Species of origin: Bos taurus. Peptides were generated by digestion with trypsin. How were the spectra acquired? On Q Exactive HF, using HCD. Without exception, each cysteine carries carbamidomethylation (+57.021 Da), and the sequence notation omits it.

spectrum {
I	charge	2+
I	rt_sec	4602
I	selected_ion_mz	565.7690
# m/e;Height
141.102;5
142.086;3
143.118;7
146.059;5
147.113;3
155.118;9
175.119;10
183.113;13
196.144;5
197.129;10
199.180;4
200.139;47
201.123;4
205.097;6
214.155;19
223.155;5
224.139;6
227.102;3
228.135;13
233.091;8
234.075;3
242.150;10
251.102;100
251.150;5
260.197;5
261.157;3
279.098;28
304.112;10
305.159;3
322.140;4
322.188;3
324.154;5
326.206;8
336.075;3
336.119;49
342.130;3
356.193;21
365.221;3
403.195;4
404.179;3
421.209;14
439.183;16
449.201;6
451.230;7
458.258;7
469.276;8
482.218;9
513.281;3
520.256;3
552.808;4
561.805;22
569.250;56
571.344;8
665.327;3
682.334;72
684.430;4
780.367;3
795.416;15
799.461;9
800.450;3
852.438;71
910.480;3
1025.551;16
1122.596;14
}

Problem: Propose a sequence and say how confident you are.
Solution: N[Deamidated]YGLLSCFR (98%)

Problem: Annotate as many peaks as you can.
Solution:
- 251.102: a2
- 682.334: y5
- 852.438: y7
- 569.250: y4
- 336.119: b3
- 279.098: b2
- 795.416: y6
- 421.209: a4
- 183.113: LS-H2O internal
- 175.119: y1
- 482.218: y3
- 449.201: b4
- 201.123: LS internal
- 305.159: y2-NH3
- 322.188: y2